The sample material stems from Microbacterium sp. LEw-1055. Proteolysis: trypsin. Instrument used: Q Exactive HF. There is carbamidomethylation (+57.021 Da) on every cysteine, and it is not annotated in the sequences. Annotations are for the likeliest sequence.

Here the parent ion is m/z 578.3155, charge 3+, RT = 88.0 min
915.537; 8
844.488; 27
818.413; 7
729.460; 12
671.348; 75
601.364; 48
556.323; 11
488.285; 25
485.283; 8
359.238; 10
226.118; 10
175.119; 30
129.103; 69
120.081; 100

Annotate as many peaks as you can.
175.12: y1; 359.24: y3; 488.29: y4; 601.36: y5; 729.46: y6; 844.49: y7; 915.54: y8; 485.28: b5; 556.32: b6; 671.35: b7; 818.41: b8; 120.08: F immonium

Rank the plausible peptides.
RGASIADFADKLEALR
How sure: very high, 99%
Could also be: -